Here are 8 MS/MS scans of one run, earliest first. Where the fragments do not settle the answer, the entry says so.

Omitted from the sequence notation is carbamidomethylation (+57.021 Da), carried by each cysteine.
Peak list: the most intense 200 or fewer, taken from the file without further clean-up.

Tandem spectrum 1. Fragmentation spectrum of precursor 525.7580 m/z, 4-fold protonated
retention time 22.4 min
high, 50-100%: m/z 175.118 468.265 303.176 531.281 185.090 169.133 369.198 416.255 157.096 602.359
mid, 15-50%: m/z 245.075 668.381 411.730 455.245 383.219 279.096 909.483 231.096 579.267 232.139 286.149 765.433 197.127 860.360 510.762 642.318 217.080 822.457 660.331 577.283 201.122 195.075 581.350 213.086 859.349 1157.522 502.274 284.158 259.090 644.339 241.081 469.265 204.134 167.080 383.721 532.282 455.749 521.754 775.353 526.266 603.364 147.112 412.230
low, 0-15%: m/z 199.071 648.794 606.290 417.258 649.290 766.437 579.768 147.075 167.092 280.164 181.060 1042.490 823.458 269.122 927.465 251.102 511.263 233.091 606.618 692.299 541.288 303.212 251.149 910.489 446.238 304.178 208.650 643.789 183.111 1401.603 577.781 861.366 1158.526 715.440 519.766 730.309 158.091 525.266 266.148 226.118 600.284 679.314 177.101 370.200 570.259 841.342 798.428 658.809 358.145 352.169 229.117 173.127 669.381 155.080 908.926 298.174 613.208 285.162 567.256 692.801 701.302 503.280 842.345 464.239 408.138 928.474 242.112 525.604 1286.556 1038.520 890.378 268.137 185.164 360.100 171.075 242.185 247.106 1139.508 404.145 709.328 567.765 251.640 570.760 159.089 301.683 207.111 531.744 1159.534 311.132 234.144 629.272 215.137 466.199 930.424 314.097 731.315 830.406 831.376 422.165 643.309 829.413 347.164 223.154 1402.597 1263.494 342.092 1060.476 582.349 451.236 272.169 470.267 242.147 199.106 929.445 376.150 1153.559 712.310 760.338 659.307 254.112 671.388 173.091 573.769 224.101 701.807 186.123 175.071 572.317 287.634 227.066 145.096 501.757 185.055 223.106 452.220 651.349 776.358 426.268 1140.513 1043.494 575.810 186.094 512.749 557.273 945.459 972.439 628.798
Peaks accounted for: y1 at 175.12, y2 at 303.18, y3 at 416.26, y4 at 531.28, y4²⁺ at 266.15, y5 at 660.33, y6 at 775.35, y7 at 890.38, y10 at 1263.49, y12²⁺ at 760.34, y15²⁺ at 908.93, y15³⁺ at 606.29, b2 at 185.09, b3 at 284.16, b10²⁺ at 541.29, y1-NH3 at 158.09, y2-NH3 at 286.15, y5-H2O at 642.32, y5-NH3 at 643.31, b2-H2O at 167.08, a2 at 157.10, PSI-H2O internal at 280.16, PSI internal at 298.17, DED-H2O internal at 342.09, DED internal at 360.10, PSIK internal at 426.27, b2+i at 186.09, b3+i at 285.16, y2+i at 304.18, y3+i at 417.26, y4+i at 532.28, y15³⁺+i at 606.62, y6+i at 776.36
Interpretation: SPVPSIKKEDEDDEDIQR
ID confidence: almost certain
Mods: none | Mass error: +0.5 ppm | Explained intensity: 27% | Cleavages seen: 12 of 17 | Protein match: Uncharacterized protein (PHATRDRAFT_48573, B7G7Q5) | Neutral mass: 2099.003 Da

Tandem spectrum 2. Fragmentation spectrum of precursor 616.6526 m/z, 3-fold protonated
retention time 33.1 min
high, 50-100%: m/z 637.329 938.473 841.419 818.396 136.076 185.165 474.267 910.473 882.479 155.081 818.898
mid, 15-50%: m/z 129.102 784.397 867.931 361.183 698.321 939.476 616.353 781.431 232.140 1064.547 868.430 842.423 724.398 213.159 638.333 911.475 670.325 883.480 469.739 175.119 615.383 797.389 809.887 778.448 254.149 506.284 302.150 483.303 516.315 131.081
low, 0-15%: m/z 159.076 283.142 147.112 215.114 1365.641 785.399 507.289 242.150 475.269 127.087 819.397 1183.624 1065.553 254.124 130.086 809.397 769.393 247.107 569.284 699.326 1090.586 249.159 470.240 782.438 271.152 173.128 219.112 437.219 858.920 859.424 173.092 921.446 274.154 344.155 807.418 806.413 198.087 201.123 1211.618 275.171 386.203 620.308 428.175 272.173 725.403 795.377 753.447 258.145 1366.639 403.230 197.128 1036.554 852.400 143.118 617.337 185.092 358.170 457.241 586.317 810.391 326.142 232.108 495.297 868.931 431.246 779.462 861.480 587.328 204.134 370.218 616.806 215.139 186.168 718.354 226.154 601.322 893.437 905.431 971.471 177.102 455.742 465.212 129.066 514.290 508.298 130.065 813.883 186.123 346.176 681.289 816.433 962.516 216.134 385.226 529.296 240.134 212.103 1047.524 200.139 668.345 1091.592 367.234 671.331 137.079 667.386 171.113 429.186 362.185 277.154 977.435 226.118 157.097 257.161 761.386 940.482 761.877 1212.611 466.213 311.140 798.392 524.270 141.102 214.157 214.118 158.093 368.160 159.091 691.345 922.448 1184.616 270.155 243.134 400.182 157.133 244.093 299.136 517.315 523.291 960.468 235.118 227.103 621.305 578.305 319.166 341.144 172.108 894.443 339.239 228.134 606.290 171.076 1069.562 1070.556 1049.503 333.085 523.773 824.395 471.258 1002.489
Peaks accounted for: no ion series assigned
Interpretation: no confident match
Neutral mass: 1846.936 Da

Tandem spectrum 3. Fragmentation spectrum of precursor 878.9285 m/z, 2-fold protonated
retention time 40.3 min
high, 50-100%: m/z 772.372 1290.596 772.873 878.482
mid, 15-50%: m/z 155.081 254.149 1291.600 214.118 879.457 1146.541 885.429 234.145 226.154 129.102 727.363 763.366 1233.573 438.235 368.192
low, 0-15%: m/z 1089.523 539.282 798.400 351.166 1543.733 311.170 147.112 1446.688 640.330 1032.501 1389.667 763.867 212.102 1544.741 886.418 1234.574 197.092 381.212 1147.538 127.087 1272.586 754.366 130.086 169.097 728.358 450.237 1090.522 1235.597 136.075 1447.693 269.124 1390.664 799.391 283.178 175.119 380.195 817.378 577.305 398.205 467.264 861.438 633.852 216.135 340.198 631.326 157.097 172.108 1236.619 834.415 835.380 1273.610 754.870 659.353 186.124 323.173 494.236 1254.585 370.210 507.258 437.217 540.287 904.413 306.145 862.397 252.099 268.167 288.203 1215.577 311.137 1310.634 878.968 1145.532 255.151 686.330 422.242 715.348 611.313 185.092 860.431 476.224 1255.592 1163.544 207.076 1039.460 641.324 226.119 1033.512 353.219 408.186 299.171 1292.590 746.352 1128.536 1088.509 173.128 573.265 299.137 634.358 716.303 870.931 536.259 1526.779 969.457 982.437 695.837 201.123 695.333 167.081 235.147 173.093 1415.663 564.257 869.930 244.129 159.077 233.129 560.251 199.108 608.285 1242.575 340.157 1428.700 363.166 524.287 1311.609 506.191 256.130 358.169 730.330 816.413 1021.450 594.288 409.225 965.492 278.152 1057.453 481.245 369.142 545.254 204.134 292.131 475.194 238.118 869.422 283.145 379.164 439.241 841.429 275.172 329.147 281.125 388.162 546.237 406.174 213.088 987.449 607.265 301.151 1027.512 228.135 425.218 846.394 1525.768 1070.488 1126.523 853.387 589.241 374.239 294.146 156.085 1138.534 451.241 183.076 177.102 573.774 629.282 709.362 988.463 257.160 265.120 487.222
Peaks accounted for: y1 at 147.11, y2 at 234.15, y3 at 381.21, y4 at 438.24, y5 at 539.28, y6 at 640.33, y7 at 727.36, y8 at 798.40, y9 at 885.43, y10 at 1032.50, y11 at 1089.52, y12 at 1146.54, y12²⁺ at 573.77, y13 at 1233.57, y14 at 1290.60, y15 at 1389.67, y15²⁺ at 695.33, y16 at 1446.69, y17 at 1543.73, y17²⁺ at 772.37, b2 at 214.12, b3 at 311.17, b4 at 368.19, b5 at 467.26, b6 at 524.29, b7 at 611.31, y1-H2O at 129.10, y1-NH3 at 130.09, y2-H2O at 216.14, y11-H2O²⁺ at 536.26, y12-H2O at 1128.54, y13-H2O²⁺ at 608.29, y14-H2O at 1272.59, y15-H2O²⁺ at 686.33, y17-H2O²⁺ at 763.37, b2-NH3 at 197.09, b3-NH3 at 294.15, b4-NH3 at 351.17, b5-NH3 at 450.24, b6-NH3 at 507.26, b7-NH3 at 594.29, a2 at 186.12, a3 at 283.18, a4 at 340.20, prec-H2O²⁺ at 869.93, PG-CO internal at 127.09, PG internal at 155.08, GV internal at 157.10, SA internal at 159.08, NP internal at 212.10, VGS-H2O internal at 226.12, VGS internal at 244.13, PGV internal at 254.15, NPG internal at 269.12, GFS internal at 292.13, GVGS internal at 301.15, FSA internal at 306.15, GFSA internal at 363.17, PGVGS internal at 398.21, PG internal+i at 156.09, y2+i at 235.15, PGV internal+i at 255.15, y4+i at 439.24, b5-NH3+i at 451.24, y5+i at 540.29, y15²⁺+i at 695.84, y17-H2O²⁺+i at 763.87, y17²⁺+i at 772.87, y10+i at 1033.51, y11+i at 1090.52, y12+i at 1147.54, y13+i at 1234.57, y14+i at 1291.60, y15+i at 1390.66, y16+i at 1447.69, y17+i at 1544.74
Interpretation: VNPGVGSGGFSASTTGFSK
ID confidence: almost certain
Mods: none | Mass error: -0.2 ppm | Explained intensity: 71% | Cleavages seen: 17 of 18 | Protein match: Orn/DAP/Arg decarboxylase 2 N-terminal domain-containing protein (PTTT1_LOCUS40689, A0A8J9TAG8) | Neutral mass: 1755.842 Da

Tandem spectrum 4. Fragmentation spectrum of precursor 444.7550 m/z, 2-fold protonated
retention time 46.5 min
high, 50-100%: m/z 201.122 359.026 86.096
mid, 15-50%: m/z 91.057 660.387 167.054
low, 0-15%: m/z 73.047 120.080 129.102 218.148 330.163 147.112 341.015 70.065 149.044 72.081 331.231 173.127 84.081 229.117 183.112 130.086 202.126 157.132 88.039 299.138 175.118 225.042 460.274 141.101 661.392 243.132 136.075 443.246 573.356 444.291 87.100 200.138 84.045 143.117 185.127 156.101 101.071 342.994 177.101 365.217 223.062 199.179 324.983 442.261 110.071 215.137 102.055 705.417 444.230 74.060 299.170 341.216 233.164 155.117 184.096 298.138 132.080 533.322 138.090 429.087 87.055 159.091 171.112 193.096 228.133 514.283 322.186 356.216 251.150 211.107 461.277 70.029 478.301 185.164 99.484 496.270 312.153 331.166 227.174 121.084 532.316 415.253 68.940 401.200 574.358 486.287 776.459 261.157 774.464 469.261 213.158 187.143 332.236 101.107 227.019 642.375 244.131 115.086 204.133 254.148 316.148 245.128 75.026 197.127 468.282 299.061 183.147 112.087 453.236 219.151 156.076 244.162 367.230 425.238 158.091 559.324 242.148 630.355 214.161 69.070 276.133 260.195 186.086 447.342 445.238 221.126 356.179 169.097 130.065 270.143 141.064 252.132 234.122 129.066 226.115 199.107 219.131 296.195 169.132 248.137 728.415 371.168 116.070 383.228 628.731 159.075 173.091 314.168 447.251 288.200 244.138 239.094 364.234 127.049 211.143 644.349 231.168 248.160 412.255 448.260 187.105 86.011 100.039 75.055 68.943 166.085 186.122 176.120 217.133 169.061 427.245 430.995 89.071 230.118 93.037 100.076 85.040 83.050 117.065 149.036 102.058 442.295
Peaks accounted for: y1 at 147.11, y2 at 218.15, y3 at 331.23, y4 at 460.27, y5 at 573.36, y6 at 660.39, b2 at 229.12, b3 at 316.15, y1-H2O at 129.10, y1-NH3 at 130.09, y2-H2O at 200.14, y4-H2O at 442.26, y6-H2O at 642.38, y6-NH3²⁺ at 322.19, b2-H2O at 211.11, b3-H2O at 298.14, a1 at 88.04, a2 at 201.12, LE-CO internal at 215.14, LE internal at 243.13, SLE-H2O internal at 312.15, ELA internal at 314.17, SLE internal at 330.16, LEL internal at 356.22, LSLE internal at 443.25, Imm-E-H2O at 84.05, Imm-K-NH3 at 84.08, Imm-L/I at 86.10, Imm-K at 101.11, Imm-E at 102.06, Imm-L/I+i at 87.10, a2+i at 202.13, y2+i at 219.15, b2+i at 230.12, LE internal+i at 244.14, SLE internal+i at 331.17, y3+i at 332.24, y4+i at 461.28, y5+i at 574.36, y6+i at 661.39
Interpretation: DLSLELAK
ID confidence: highly likely
Mods: none | Mass error: -1.1 ppm | Explained intensity: 49% | Cleavages seen: 6 of 7 | Protein match: TNase-like domain-containing protein (PTTT1_LOCUS53745, A0A8J9X7L8) | Neutral mass: 887.495 Da
Probably co-isolated: LANILFAK [z=2] - b2 at 185.13, b3 at 299.17, y3 at 365.22, b4 at 412.26, y4 at 478.30, y7 at 776.46

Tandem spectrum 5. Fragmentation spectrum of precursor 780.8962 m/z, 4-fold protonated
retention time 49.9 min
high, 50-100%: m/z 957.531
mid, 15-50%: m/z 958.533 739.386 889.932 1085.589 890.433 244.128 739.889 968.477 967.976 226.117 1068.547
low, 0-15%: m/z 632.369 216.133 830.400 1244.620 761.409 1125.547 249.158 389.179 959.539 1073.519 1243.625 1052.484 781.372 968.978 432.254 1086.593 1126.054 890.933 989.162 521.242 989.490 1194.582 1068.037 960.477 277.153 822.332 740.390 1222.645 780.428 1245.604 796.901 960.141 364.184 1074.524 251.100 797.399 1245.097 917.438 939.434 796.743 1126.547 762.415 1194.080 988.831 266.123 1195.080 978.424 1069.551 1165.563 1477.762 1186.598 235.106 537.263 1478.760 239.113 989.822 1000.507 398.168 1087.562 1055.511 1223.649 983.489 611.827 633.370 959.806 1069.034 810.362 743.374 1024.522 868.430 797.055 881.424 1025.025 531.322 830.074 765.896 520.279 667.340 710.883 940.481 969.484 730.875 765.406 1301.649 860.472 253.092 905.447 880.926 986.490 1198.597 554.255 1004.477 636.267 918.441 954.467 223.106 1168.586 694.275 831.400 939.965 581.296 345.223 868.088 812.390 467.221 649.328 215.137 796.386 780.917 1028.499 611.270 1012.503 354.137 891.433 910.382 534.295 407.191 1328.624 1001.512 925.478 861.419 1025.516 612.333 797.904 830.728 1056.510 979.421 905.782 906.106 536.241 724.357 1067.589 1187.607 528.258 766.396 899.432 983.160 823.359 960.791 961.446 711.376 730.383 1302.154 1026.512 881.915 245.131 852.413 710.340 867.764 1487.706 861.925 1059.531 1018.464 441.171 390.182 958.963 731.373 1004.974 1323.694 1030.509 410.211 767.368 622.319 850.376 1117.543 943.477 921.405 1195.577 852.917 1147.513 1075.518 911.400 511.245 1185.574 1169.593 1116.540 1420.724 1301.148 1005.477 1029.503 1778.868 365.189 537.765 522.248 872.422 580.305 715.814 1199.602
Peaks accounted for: no ion series assigned
Interpretation: unidentified
Neutral mass: 3119.556 Da

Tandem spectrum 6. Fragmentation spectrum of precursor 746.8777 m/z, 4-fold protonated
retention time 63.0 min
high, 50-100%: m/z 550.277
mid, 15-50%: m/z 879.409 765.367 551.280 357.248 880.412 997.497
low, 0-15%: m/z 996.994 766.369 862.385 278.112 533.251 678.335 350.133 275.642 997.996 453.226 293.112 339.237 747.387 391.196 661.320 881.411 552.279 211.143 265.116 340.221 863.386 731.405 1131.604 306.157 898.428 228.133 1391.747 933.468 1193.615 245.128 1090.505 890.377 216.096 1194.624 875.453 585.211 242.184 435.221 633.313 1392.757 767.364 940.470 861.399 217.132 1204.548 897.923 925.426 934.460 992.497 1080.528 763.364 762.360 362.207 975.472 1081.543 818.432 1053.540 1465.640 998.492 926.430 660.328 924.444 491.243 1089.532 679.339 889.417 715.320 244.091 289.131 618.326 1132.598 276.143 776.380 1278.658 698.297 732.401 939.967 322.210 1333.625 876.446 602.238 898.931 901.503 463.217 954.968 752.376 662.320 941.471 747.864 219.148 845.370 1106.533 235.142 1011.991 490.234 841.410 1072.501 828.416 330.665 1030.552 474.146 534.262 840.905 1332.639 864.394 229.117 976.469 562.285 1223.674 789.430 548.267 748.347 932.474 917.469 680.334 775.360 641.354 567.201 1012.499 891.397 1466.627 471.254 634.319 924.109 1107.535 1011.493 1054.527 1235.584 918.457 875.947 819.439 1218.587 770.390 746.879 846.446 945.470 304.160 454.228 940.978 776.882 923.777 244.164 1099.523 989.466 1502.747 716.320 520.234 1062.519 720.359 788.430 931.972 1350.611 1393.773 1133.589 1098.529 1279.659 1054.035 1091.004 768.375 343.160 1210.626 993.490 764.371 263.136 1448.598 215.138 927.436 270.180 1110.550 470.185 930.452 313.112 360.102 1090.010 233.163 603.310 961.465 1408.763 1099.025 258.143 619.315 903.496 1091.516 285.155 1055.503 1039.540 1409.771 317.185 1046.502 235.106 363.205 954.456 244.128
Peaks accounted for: y2 at 306.16, y3 at 453.23, y4 at 550.28, y4²⁺ at 275.64, y5 at 678.34, y6 at 765.37, y7 at 879.41, y8 at 992.50, y9 at 1106.53, y10 at 1235.58, y11 at 1350.61, y12 at 1465.64, y19²⁺ at 1098.53, b3 at 362.21, b4 at 491.24, b5 at 548.27, b9 at 903.50, b11 at 1131.60, b12 at 1278.66, b13 at 1391.75, b16²⁺ at 875.45, b17²⁺ at 939.97, b18²⁺ at 996.99, b19²⁺ at 1053.54, b20²⁺ at 1110.55, y2-NH3 at 289.13, y4-NH3 at 533.25, y7-H2O at 861.40, y7-NH3 at 862.39, y8-NH3 at 975.47, y12-NH3 at 1448.60, y19-NH3²⁺ at 1090.01, SQ internal at 216.10, PF-CO internal at 217.13, NI internal at 228.13, LD internal at 229.12, VY-CO internal at 235.14, LK internal at 242.18, EN internal at 244.09, KD internal at 244.13, PF internal at 245.13, VY internal at 263.14, YE-CO internal at 265.12, YE internal at 293.11, GGLD internal at 343.16, YEG internal at 350.13, DDE internal at 360.10, YEGL internal at 463.22, DDEN internal at 474.15, y4²⁺+i at 276.14, y3+i at 454.23, y4+i at 551.28, y4+2i at 552.28, y5+i at 679.34, y6+i at 766.37, y7-NH3+i at 863.39, y7-NH3+2i at 864.39, b16²⁺+i at 875.95, b16²⁺+2i at 876.45, y7+i at 880.41, y7+2i at 881.41, b17²⁺+i at 940.47, b17²⁺+2i at 940.98, b17²⁺+3i at 941.47, y8-NH3+i at 976.47, b18²⁺+i at 997.50, b18²⁺+2i at 998.00, b18²⁺+3i at 998.49, b19²⁺+i at 1054.04, y19²⁺+i at 1099.03, y19²⁺+2i at 1099.52, y9+i at 1107.54, b11+i at 1132.60, b12+i at 1279.66, b13+i at 1392.76, b13+2i at 1393.77
Interpretation: VVYEGLKGGLDFLKDDENINSQPFMR
ID confidence: almost certain
Mods: none | Mass error: +2.3 ppm | Explained intensity: 58% | Cleavages seen: 19 of 25 | Protein match: Ribulose bisphosphate carboxylase large chain (rbcL, Q9TK52) | Neutral mass: 2983.482 Da
Probably co-isolated: FVGLM(ox)FDEDNQYELSEER [z=3] - y2 at 304.16, y4 at 520.23, y5 at 633.31, y6 at 762.36, y7 at 925.43

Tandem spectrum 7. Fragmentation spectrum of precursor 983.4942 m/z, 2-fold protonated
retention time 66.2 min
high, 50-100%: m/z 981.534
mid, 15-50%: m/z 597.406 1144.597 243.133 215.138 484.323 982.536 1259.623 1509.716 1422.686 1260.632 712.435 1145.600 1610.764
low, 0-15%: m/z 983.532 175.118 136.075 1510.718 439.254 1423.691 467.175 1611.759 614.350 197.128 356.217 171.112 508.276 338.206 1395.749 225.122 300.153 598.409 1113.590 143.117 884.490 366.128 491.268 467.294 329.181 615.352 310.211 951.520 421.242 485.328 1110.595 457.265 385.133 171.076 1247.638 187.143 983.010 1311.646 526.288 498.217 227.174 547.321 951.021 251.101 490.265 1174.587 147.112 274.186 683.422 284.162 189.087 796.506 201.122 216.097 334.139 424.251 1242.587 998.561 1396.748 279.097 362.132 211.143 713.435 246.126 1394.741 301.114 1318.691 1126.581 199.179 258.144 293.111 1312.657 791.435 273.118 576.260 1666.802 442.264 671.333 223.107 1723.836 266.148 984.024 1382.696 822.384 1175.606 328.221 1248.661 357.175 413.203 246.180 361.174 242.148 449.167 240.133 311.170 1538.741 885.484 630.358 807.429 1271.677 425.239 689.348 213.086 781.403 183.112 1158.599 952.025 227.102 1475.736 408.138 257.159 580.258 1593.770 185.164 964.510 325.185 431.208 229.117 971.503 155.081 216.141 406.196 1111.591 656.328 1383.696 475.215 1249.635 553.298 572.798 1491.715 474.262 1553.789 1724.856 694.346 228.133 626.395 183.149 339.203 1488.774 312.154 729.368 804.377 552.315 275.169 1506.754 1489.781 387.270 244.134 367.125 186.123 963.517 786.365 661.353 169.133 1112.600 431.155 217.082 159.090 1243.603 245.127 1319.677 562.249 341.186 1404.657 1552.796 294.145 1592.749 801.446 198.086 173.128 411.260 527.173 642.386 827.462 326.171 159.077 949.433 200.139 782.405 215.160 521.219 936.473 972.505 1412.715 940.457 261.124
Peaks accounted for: no ion series assigned
Interpretation: no peptide assigned
Neutral mass: 1964.974 Da

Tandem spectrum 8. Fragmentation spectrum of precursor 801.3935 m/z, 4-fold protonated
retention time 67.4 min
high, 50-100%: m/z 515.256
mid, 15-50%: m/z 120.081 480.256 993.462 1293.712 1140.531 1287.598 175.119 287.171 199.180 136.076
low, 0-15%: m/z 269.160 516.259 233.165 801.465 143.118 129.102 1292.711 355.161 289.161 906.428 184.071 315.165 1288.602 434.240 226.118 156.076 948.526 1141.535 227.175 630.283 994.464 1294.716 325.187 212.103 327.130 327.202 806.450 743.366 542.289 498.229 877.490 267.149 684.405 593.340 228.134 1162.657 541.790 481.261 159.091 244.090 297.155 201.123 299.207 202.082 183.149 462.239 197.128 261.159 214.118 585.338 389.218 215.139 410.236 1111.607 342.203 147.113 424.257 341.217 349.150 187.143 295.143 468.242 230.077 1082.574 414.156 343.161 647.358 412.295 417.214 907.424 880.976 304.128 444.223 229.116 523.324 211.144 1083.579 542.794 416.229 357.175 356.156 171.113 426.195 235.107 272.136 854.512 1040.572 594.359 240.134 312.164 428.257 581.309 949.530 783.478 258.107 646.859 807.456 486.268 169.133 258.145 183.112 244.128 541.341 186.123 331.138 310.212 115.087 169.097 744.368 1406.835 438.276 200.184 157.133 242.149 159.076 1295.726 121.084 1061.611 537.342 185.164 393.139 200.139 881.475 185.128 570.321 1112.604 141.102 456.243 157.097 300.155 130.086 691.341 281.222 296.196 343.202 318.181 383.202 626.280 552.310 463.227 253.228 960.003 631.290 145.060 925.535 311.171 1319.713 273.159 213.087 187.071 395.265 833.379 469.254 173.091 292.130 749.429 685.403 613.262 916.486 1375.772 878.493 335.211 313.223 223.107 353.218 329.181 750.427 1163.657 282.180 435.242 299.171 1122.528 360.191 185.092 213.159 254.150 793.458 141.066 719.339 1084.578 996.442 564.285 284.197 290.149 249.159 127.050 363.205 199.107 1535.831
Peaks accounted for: no ion series assigned
Interpretation: no peptide assigned
Neutral mass: 3201.545 Da

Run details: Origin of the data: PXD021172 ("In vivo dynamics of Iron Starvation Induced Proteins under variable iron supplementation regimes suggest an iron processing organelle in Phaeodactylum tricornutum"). Source organism: Phaeodactylum tricornutum. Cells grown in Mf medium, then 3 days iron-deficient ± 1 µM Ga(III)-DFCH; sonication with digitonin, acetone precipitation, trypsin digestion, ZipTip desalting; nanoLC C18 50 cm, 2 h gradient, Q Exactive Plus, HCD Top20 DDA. Recorded for this sample: material: cells. Proteins were cut into peptides with trypsin. The spectra were recorded on Q Exactive Plus.